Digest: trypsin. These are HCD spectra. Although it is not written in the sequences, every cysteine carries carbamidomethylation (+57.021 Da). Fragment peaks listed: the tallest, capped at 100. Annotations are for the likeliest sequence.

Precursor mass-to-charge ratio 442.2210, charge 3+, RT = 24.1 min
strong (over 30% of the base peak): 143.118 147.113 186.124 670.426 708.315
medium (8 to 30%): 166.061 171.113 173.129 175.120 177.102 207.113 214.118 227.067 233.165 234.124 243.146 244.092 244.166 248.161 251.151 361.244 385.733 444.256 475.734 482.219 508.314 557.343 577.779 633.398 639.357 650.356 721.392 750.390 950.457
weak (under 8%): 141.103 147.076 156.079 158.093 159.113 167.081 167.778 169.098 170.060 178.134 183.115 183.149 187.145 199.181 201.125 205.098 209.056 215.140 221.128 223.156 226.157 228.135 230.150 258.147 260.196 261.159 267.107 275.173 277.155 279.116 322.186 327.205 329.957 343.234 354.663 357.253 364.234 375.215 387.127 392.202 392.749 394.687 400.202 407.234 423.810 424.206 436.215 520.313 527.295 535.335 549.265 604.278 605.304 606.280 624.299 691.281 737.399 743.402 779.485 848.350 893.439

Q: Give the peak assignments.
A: y5 at 708.315, a2 at 143.118, b2 at 171.113, y8 2+ at 475.734, y10 2+ at 577.779, y1 at 175.120, y8 at 950.457, int GGK at 243.146, y3 at 482.219, b3 at 228.135, y9 2+ at 549.265, parent-H2O 3+ at 436.215, y5 2+ at 354.663, y7 at 893.439, y5-NH3 at 691.281, y2 at 322.186, y1-NH3 at 158.093

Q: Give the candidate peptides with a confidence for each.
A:
#1 GLGFGGKPECFR (0.99)

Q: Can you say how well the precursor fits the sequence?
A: Taking 442.2204 as the calculated m/z, the error equals +1.3 ppm.

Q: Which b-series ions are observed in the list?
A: b2 and b3.